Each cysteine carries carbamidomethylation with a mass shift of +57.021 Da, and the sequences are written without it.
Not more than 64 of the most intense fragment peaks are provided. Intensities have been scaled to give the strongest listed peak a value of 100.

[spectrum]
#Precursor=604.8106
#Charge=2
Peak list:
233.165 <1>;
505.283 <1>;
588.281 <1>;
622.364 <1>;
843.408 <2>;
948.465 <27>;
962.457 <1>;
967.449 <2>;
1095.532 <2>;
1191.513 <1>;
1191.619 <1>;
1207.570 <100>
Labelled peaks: 233.17 [a2], 948.47 [y7], 1095.53 [y8]
Plausible peptides:
* LFPDDPYK(hib)K (confidence 35%)
Observed mass: 1207.607 Da

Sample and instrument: In terms of species, the sample is from Mus musculus. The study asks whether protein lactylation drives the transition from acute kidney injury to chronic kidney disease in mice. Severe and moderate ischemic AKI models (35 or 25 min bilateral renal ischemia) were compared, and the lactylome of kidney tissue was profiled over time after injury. Sample details: material: kidney. Digestion was done with trypsin. The instrument was timsTOF Pro. Fragments with a clear isotope pattern were recalculated as singly charged ions.